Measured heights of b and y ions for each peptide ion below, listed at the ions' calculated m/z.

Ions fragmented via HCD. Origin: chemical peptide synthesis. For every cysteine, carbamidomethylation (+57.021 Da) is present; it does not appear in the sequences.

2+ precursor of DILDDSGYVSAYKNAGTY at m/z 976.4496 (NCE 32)
[182.08, 30] y1
[229.12, 100] b2
[283.13, 23] y2
[342.20, 20] b3
[457.23, 13] b4
[572.26, 8] b5
[653.33, 48] y6
[659.29, 9] b6
[716.31, 10] b7
[816.39, 35] y7
[879.37, 14] b8
[887.43, 12] y8
[974.46, 46] y9
[1073.53, 26] y10
[1380.64, 7] y13

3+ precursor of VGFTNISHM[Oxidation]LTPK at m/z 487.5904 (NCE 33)
[147.11, 12] y1
[157.10, 30] b2
[244.17, 100] y2
[304.17, 2] b3
[345.21, 17] y3
[371.70, 3] y6(2+)
[415.22, 8] y7(2+)
[458.30, 4] y4
[471.76, 7] y8(2+)
[502.24, 2] b9(2+)
[519.26, 2] b5
[528.78, 17] y9(2+)
[579.30, 36] y10(2+)
[605.33, 9] y5
[632.34, 2] b6
[652.84, 13] y11(2+)
[681.35, 41] y12(2+)
[742.39, 13] y6
[829.42, 37] y7
[942.51, 8] y8
[1056.55, 8] y9
[1157.60, 3] y10

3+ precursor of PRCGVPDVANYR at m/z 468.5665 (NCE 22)
[236.11, 2] b4(2+)
[262.13, 1] y4(2+)
[285.64, 14] b5(2+)
[311.67, 3] y5(2+)
[334.17, 6] b6(2+)
[338.18, 2] y2
[391.68, 17] b7(2+)
[417.71, 100] y7(2+)
[441.22, 11] b8(2+)
[452.23, 12] y3
[471.21, 7] b4
[476.74, 3] b9(2+)
[523.26, 29] y4
[570.28, 61] b5
[622.33, 14] y5
[737.36, 11] y6
[782.36, 10] b7
[834.41, 21] y7
[881.43, 2] b8

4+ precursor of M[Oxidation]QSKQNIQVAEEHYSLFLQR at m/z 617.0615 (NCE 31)
[175.12, 18] y1
[276.10, 21] b2
[303.18, 14] y2
[363.13, 5] b3
[367.17, 21] b6(2+)
[416.26, 17] y3
[423.71, 15] b7(2+)
[487.74, 16] b8(2+)
[532.29, 36] y8(2+)
[537.27, 4] b9(2+)
[563.33, 41] y4
[596.81, 19] y9(2+)
[619.29, 5] b5
[637.31, 4] b11(2+)
[661.33, 20] y10(2+)
[676.41, 22] y5
[696.85, 89] y11(2+)
[701.84, 4] b12(2+)
[730.71, 20] y18(3+)
[733.33, 51] b6
[746.38, 96] y12(2+)
[763.45, 100] y6
[810.41, 44] y13(2+)
[846.41, 17] b7
[866.95, 4] y14(2+)
[926.51, 78] y7
[988.01, 4] y16(2+)
[1063.57, 24] y8
[1192.61, 11] y9
[1321.65, 4] y10
[1392.69, 9] y11

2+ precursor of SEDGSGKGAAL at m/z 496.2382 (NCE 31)
[132.10, 38] y1
[203.14, 18] y2
[217.08, 96] b2
[332.11, 21] b3
[459.29, 6] y5
[516.31, 21] y6
[603.35, 19] y7
[660.37, 44] y8
[718.30, 4] b8
[775.39, 100] y9
[789.34, 16] b9
[860.37, 16] b10

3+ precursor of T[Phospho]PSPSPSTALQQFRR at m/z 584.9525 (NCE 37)
[175.12, 32] y1
[279.07, 8] b2
[424.25, 3] y6(2+)
[459.77, 4] y7(2+)
[510.29, 9] y8(2+)
[553.81, 22] y9(2+)
[602.33, 97] y10(2+)
[645.85, 64] y11(2+)
[694.38, 100] y12(2+)
[734.41, 5] y5
[737.89, 26] y13(2+)
[786.42, 14] y14(2+)

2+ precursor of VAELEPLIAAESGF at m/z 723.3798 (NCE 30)
[166.09, 100] y1
[171.11, 24] b2
[223.11, 60] y2
[300.16, 38] b3
[310.14, 54] y3
[413.24, 20] b4
[439.18, 12] y4
[510.22, 11] y5
[542.28, 26] b5
[581.26, 34] y6
[639.33, 7] b6
[694.34, 8] y7
[752.42, 37] b7
[865.50, 37] b8
[904.48, 22] y9
[936.54, 26] b9
[1007.58, 9] b10

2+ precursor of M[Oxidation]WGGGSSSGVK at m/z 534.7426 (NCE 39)
[147.11, 45] y1
[246.18, 8] y2
[303.20, 22] y3
[334.12, 17] b2
[390.23, 21] y4
[391.14, 6] b3
[477.27, 15] y5
[564.30, 8] y6
[621.32, 14] y7
[678.34, 30] y8
[735.36, 100] y9
[921.44, 11] y10

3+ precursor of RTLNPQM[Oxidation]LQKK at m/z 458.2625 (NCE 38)
[147.11, 19] y1
[186.12, 7] b3(2+)
[243.15, 2] b4(2+)
[258.16, 15] b2
[275.21, 15] y2
[291.67, 7] b5(2+)
[355.70, 2] b6(2+)
[371.24, 31] b3
[403.27, 5] y3
[429.22, 1] b7(2+)
[444.75, 6] y7(2+)
[485.28, 100] b4
[516.35, 7] y4
[582.34, 5] b5
[663.39, 10] y5
[791.44, 3] y6
[888.50, 1] y7

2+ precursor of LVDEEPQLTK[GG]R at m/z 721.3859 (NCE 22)
[175.12, 3] y1
[213.16, 9] b2
[328.19, 8] b3
[417.26, 3] y2
[428.75, 12] y6(2+)
[457.23, 8] b4
[518.30, 9] y3
[586.27, 28] b5
[615.31, 31] y9(2+)
[631.39, 7] y4
[664.84, 10] y10(2+)
[759.45, 4] y5
[856.50, 100] y6
[924.47, 5] b8
[985.54, 14] y7
[1114.59, 6] y8
[1229.61, 20] y9

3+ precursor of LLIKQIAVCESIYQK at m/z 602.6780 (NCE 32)
[147.11, 15] y1
[227.18, 35] b2
[275.17, 19] y2
[340.26, 7] b3
[355.25, 3] b6(2+)
[390.77, 7] b7(2+)
[438.23, 53] y3
[464.22, 23] y7(2+)
[468.35, 6] b4
[513.75, 3] y8(2+)
[551.32, 12] y4
[596.41, 29] b5
[638.35, 53] y5
[709.50, 36] b6
[733.89, 13] y12(2+)
[767.39, 52] y6
[780.53, 63] b7
[790.43, 8] y13(2+)
[879.60, 23] b8
[927.42, 100] y7
[1026.49, 34] y8
[1097.53, 12] y9
[1210.61, 8] y10
[1338.67, 8] y11